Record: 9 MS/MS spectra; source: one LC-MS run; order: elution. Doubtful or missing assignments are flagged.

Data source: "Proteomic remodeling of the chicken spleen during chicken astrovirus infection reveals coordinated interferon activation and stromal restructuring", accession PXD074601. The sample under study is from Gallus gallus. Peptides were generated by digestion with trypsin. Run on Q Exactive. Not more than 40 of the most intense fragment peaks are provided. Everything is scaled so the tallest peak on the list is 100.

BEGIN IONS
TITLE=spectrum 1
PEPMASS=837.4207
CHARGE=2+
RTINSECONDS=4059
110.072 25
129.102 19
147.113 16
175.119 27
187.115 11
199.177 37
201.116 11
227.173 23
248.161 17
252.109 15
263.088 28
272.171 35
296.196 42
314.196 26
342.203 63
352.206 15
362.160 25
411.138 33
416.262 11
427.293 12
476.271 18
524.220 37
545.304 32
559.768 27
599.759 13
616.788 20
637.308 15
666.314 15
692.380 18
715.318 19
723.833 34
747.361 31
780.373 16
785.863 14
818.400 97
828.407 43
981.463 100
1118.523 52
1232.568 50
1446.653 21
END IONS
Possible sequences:
* LIDVNHYASDEVAAR isolated at M+1 [very high]
PTMs: none
Protein match: Spectrin alpha chain, non-erythrocytic 1 (SPTAN1, P07751)
Interpreted peaks: 175.119 -> y1, 416.262 -> y4, 545.304 -> y5, 747.361 -> y7, 818.400 -> y8, 981.463 -> y9, 1118.523 -> y10, 559.768 -> y10^2, 1232.568 -> y11, 616.788 -> y11^2, 666.314 -> y12^2, 1446.653 -> y13, 723.833 -> y13^2, 780.373 -> y14^2, 227.173 -> b2, 342.203 -> b3, 692.380 -> b6, 715.318 -> y13-NH3^2, 199.177 -> a2, 828.407 -> p-NH3^2, 252.109 -> int(NH), 110.072 -> Imm-H

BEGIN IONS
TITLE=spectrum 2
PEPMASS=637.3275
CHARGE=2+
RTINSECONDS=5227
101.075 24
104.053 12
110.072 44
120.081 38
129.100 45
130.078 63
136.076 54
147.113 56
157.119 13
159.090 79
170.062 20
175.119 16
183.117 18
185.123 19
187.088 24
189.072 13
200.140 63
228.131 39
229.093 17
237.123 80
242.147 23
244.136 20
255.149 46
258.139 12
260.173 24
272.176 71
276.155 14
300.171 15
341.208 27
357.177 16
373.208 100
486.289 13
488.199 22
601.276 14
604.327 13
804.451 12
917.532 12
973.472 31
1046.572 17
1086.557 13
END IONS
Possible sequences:
* WLNNMQIPEK isolated at M+1 [very high]
PTMs: none
Protein match: Spectrin beta chain (SPTBN1, A0A1D5PJY1)
Interpreted peaks: 147.113 -> y1, 276.155 -> y2, 373.208 -> y3, 486.289 -> y4, 973.472 -> y8, 1086.557 -> y9, 300.171 -> b2, 129.100 -> y1-H2O, 272.176 -> a2, 104.053 -> Imm-M, 159.090 -> Imm-W

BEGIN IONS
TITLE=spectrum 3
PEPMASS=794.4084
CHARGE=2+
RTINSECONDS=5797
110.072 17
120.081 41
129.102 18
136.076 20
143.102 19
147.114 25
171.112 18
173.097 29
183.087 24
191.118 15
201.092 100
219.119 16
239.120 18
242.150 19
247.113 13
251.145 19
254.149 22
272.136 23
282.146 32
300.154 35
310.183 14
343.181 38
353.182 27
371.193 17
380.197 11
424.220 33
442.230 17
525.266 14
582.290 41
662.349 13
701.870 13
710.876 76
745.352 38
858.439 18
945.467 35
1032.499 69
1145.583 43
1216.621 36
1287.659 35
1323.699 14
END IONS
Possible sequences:
* EAVAALSSLYGTNYK isolated at M+1 [very high]
PTMs: none
Interpreted peaks: 147.114 -> y1, 424.220 -> y3, 525.266 -> y4, 582.290 -> y5, 745.352 -> y6, 858.439 -> y7, 945.467 -> y8, 1032.499 -> y9, 1145.583 -> y10, 1216.621 -> y11, 1287.659 -> y12, 300.154 -> b3, 371.193 -> b4, 442.230 -> b5, 129.102 -> y1-H2O, 282.146 -> b3-H2O, 353.182 -> b4-H2O, 171.112 -> int(AV), 242.150 -> int(AVA), 136.076 -> Imm-Y

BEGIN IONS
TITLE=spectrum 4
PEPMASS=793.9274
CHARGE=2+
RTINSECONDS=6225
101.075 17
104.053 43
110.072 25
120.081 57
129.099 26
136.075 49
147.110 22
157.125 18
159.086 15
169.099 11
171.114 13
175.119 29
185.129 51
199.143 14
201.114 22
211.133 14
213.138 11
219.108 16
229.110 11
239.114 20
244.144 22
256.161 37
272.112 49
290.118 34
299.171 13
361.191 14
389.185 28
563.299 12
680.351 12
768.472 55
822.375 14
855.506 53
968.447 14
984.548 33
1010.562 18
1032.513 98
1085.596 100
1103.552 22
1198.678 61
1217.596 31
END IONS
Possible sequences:
* ASMVITESPAALQLR [high]
PTMs: none
Protein match: Stomatin (STOM, E1BTV1)
Interpreted peaks: 175.119 -> y1, 768.472 -> y7, 855.506 -> y8, 984.548 -> y9, 1085.596 -> y10, 1198.678 -> y11, 290.118 -> b3, 389.185 -> b4, 361.191 -> a4, 104.053 -> Imm-M

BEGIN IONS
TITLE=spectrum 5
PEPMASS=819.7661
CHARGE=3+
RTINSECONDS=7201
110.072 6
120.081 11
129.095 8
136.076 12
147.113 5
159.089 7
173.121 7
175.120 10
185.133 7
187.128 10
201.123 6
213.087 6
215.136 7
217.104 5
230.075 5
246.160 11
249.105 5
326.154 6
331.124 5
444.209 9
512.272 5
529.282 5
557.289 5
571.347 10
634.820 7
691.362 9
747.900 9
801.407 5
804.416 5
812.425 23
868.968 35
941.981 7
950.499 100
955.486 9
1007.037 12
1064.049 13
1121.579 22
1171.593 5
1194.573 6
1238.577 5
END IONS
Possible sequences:
* LTDNIYLEILHSSRPELSEAR isolated at M+1 [very high]
PTMs: none
Protein match: Deoxynucleoside triphosphate triphosphohydrolase SAMHD1 (SAMHD1, Q5ZJL9)
Interpreted peaks: 175.120 -> y1, 246.160 -> y2, 801.407 -> y7, 634.820 -> y11^2, 691.362 -> y12^2, 747.900 -> y13^2, 812.425 -> y14^2, 868.968 -> y15^2, 950.499 -> y16^2, 1007.037 -> y17^2, 1064.049 -> y18^2, 1121.579 -> y19^2, 215.136 -> b2, 444.209 -> b4, 557.289 -> b5, 941.981 -> y16-NH3^2, 201.123 -> int(LS), 230.075 -> int(DN), 331.124 -> int(TDN), 110.072 -> Imm-H, 136.076 -> Imm-Y

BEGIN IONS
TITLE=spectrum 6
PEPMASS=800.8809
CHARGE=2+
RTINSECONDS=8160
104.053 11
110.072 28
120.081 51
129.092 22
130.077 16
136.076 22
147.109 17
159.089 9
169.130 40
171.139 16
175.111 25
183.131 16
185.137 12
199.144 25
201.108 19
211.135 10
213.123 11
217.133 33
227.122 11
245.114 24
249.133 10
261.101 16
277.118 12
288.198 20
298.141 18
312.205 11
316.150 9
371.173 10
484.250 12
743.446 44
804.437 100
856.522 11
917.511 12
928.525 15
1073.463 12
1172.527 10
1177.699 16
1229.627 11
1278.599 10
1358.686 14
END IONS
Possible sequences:
* SSFDDMLPGTNFLR isolated at M+1 [low]
Interpreted peaks: 288.198 -> y2, 804.437 -> y7, 917.511 -> y8, 1278.599 -> y11, 104.053 -> Imm-M, 120.081 -> Imm-F

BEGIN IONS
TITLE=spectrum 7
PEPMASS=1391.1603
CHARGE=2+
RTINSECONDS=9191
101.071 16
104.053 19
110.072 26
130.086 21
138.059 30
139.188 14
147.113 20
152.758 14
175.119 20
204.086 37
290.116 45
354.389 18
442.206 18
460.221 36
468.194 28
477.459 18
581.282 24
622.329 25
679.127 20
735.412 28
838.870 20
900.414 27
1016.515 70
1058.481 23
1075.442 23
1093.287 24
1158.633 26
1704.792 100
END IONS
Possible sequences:
* SAMVAQ[Deamidated]LDGTTPVC[Methylthio]ETIGSHLLNYGR isolated at M+1 [low]
* SAMVAQLDGTTPVC[Methylthio]ETIGSHLLNYGR isolated at M+2 [very low]
A deamidated peptide is hard to tell from a heavier isotope of the unmodified one.
Interpreted peaks, taking the likeliest candidate: 175.119 -> y1, 622.329 -> y5, 735.412 -> y6, 1016.515 -> y9, 290.116 -> b3, 460.221 -> b5, 442.206 -> b5-H2O, 1058.481 -> b11-H2O, 104.053 -> Imm-M, 110.072 -> Imm-H

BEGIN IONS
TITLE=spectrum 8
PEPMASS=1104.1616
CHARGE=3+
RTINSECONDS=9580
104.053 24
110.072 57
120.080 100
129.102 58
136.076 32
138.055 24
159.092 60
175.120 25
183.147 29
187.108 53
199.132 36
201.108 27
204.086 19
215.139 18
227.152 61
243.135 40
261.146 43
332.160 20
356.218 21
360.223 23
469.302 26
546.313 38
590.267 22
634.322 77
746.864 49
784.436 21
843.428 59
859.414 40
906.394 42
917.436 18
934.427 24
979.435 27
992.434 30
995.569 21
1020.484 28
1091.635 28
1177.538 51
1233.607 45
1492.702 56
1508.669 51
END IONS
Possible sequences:
* RVPEVFDC[Methylthio]WFESGSMPYAQVHYPFENK isolated at M+2 [low]
Interpreted peaks: 634.322 -> y5, 934.427 -> y7, 1492.702 -> y12, 746.864 -> y12^2, 843.428 -> b7, 992.434 -> b8, 129.102 -> y1-H2O, 120.080 -> b2-NH3^2, 332.160 -> int(PYA), 104.053 -> Imm-M, 110.072 -> Imm-H, 136.076 -> Imm-Y, 159.092 -> Imm-W

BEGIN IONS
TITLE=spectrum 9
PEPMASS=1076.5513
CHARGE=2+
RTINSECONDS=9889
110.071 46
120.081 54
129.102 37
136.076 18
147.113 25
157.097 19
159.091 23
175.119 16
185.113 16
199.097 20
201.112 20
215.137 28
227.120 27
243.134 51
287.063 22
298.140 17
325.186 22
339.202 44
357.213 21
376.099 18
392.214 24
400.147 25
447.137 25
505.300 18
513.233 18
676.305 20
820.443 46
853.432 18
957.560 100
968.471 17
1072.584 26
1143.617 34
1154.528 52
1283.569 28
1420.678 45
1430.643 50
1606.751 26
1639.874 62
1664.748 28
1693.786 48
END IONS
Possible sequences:
* GVLSVSWC[Methylthio]QADPELLLSSAK isolated at M+3 [high]
PTMs: methylthio (MMTS) blocking on C8
Interpreted peaks: 147.113 -> y1, 392.214 -> y4, 505.300 -> y5, 957.560 -> y9, 1072.584 -> y10, 1143.617 -> y11, 1420.678 -> y13, 1606.751 -> y14, 1693.786 -> y15, 157.097 -> b2, 357.213 -> b4, 339.202 -> b4-H2O, 129.102 -> a2, 159.091 -> Imm-W